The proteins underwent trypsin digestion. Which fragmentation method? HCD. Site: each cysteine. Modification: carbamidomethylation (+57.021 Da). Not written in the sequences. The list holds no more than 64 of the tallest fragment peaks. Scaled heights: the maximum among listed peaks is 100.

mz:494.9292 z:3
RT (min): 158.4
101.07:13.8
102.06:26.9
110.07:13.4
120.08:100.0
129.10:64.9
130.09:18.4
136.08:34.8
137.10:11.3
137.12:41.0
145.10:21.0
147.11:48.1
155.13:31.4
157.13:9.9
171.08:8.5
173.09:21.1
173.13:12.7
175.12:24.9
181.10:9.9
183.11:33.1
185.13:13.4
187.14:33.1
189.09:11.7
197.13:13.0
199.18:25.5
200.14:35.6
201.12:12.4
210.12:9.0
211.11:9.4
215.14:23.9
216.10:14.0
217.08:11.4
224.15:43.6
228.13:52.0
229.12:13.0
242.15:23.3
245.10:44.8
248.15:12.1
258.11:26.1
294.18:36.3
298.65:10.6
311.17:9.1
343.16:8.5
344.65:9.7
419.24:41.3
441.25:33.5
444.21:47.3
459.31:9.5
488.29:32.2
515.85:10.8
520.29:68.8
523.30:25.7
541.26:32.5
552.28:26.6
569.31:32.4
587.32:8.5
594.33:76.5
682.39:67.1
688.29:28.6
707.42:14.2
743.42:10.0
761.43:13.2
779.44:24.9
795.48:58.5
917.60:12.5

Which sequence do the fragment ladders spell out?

The 3+ precursor at m/z 494.9292 corresponds to a neutral mass of 1481.766 Da.

y series read C-terminus first; origin at water plus a proton (19.018):
y1 147.11: +128.09 = K
y2 294.18: +147.07 = F
y3 441.25: +147.07 = F
y4 569.31: +128.06 = Q
y5 682.39: +113.08 = L/I
y6 795.48: +113.09 = L/I
Gap between the last y ion and the whole peptide (MH+): 687.29 = an open gap

Reading from the N-terminal end, the b series starts at a proton (1.007):
b2 228.13: +227.12 = tentatively A + R, or L/I + N, or Q + V, order unknown
b4 444.21: +216.08 = tentatively D + T, or E + S, order unknown
b5 541.26: +97.05 = P
b6 688.29: +147.03 = M(+15.99)

That gives [gap 227.12][gap 216.08]PM[Oxidation]LLQFFK; these steps do not settle the rest. L is written for L/I.

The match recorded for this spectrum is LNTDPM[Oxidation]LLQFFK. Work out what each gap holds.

Gap 227.12 -> LN (227.127)
Gap 216.08 -> TD (216.075)
Calculated mass 1481.759 Da; observed 1481.766 Da.

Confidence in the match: almost certain, 99%
Peaks accounted for:
101.07	imm Q
120.08	imm F
129.10	y1-H2O
130.09	y1-NH3
147.11	y1
189.09	internal TD-CO
200.14	a2
210.12	b2-H2O
211.11	b2-NH3
216.10	internal NT
217.08	internal TD
228.13	b2
242.15	internal LQ
245.10	internal PM[Oxidation]
294.18	y2
311.17	b3-H2O
441.25	y3
444.21	b4
488.29	y8-CH4SO++
520.29	y8++
541.26	b5
552.28	y4-NH3
569.31	y4
682.39	y5
688.29	b6
795.48	y6